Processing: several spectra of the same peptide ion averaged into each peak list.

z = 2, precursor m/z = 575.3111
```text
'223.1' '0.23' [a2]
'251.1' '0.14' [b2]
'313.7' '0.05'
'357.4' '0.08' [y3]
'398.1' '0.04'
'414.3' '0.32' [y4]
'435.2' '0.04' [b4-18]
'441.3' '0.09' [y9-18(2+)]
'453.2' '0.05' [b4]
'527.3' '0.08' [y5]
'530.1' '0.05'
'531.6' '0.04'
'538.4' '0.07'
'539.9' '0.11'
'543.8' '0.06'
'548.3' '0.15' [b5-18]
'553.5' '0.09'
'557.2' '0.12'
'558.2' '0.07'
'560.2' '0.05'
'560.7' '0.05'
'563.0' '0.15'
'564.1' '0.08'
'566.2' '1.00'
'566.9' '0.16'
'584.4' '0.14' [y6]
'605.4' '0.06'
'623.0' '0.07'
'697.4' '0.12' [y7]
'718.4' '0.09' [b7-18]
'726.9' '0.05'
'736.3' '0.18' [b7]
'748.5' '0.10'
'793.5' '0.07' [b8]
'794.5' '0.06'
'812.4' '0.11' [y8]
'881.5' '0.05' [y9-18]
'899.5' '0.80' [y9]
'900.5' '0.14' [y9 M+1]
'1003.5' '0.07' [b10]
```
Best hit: SYSDIGIGPLK (99%)
Mods: none
Molecular formula: C52H84N12O17
Calculated monoisotopic mass: 1148.6077 Da
Share of listed intensity explained: 54%
Bonds covered: 8 of 10
Protein: Nucleoporin nup61 (nup61, Q9USL4)
Protein positions: 455-465
Stretches of unproven order: S1-Y2, P9-L10

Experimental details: Sample species: Schizosaccharomyces pombe. Fragmentation mode: CID. Expect fragment mass errors of up to 0.5 m/z.